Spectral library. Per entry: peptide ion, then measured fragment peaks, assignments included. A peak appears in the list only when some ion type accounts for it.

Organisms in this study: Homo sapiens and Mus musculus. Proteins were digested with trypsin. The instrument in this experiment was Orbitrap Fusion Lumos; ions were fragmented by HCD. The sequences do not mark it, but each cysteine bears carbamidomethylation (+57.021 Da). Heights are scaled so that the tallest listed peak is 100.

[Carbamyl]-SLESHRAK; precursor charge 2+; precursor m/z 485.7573
147.113 = 8 "y(1)"
201.123 = 18 "y(2)-NH3"
215.140 = 5 "internal LE-CO"
218.150 = 8 "y(2)"
226.119 = 35 "b(2)-H2O"
243.134 = 8 "internal LE"
244.129 = 7 "b(2)"
299.675 = 8 "y(5)++"
330.166 = 12 "internal LES"
355.191 = 10 "y(6)-H2O++"
364.196 = 10 "y(6)++"
373.173 = 3 "b(3)"
374.252 = 16 "y(3)"
377.184 = 4 "b(6)++"
411.732 = 5 "y(7)-H2O++"
420.738 = 21 "y(7)++"
452.235 = 3 "internal SHRA"
476.749 = 7 "parent-H2O++"
477.244 = 54 "parent-NH3++"
511.311 = 23 "y(4)"
580.332 = 9 "y(5)-H2O"
581.318 = 6 "y(5)-NH3"
598.342 = 87 "y(5)"
709.375 = 13 "y(6)-H2O"
710.360 = 7 "y(6)-NH3"
727.385 = 100 "y(6)"
736.340 = 5 "b(6)-NH3"
753.364 = 5 "b(6)"
840.470 = 7 "y(7)"
Confidence: 0.90